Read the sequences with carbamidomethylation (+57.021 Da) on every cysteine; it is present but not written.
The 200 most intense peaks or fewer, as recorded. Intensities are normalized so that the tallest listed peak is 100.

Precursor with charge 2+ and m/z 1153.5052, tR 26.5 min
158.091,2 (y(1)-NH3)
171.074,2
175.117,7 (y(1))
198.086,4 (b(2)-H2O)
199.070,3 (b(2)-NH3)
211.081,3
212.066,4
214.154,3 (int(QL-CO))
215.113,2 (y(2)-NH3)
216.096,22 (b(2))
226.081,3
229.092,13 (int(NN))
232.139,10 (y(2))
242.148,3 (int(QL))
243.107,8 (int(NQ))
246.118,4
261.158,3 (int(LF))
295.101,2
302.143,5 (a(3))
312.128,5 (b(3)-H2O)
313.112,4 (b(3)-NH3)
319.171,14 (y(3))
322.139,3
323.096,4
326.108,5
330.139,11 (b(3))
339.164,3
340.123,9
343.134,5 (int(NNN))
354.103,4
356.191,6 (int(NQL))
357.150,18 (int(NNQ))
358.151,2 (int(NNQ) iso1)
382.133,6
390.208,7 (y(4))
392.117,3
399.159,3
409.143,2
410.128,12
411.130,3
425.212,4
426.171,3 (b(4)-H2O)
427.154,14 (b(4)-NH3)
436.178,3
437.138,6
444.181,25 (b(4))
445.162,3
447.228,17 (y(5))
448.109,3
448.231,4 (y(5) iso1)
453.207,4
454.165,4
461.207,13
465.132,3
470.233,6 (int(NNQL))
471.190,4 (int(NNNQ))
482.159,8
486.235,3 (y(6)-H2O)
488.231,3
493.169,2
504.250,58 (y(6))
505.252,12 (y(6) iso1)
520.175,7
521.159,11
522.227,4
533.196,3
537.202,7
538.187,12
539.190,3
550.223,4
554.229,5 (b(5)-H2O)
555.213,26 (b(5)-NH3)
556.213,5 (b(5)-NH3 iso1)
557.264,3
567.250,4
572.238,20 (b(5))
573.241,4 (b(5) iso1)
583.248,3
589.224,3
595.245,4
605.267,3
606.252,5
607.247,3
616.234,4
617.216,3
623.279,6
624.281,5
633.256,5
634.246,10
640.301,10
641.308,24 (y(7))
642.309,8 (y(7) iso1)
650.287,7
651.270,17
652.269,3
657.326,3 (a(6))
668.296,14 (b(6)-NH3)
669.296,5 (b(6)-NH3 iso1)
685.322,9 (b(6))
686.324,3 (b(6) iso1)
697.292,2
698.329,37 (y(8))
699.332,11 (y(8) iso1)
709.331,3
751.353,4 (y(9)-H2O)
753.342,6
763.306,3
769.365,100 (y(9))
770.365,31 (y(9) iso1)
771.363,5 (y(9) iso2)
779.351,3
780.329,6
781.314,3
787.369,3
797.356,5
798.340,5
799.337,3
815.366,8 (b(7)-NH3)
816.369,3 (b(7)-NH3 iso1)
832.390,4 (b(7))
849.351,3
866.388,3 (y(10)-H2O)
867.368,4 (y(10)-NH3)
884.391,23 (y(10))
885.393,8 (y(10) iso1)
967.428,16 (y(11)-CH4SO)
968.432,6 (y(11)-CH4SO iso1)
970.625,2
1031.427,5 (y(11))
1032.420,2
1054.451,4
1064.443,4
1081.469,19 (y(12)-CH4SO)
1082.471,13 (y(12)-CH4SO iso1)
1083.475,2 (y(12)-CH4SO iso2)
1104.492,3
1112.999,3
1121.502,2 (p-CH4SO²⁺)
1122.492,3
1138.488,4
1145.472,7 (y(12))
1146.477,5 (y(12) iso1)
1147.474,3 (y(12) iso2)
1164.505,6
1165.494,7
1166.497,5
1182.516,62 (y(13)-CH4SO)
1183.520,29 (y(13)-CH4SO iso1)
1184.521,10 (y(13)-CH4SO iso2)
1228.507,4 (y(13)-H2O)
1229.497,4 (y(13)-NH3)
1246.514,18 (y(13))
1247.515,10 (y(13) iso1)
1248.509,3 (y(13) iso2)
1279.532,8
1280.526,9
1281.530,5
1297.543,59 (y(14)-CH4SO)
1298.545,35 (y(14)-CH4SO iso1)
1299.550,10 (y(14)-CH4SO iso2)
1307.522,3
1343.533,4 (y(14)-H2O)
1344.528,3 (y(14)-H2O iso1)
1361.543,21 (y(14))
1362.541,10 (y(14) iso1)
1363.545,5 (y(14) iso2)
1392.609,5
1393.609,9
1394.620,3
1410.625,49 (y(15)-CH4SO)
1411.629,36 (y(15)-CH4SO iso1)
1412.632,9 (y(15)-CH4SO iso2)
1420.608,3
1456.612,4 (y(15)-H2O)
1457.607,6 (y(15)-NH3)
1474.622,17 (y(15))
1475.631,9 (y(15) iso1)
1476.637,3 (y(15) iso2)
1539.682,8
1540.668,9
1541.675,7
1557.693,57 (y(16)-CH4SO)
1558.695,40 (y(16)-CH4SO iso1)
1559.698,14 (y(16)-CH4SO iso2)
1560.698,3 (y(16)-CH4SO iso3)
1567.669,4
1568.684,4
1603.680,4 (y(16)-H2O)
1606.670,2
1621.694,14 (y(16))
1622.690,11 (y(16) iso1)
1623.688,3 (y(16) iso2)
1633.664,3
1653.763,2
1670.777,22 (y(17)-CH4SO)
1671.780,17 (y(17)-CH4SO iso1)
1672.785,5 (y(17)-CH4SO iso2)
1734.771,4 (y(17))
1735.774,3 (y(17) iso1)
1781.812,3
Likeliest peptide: TNNNQLFLDTNM[+15.9949]DAGHGGASGR
Estimated confidence: high
Formula: C92H144N32O36S
Error: -7.9 ppm
Intensity explained: 75%
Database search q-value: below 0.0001
From protein: Proline-specific endopeptidase (Fjoh_2556, A5FGU1)
Organism: Flavobacterium johnsoniae
Residues whose order the peaks leave open: T1-N2

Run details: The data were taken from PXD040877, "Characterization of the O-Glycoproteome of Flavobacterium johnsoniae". The origin of the sample is Flavobacterium johnsoniae UW101. Conditions of this sample: strain: UW101; material: soluble fraction; extract: SDS-PAGE gel bands, trypsin digest. Digested with trypsin. Analysis was carried out on Orbitrap Fusion Lumos.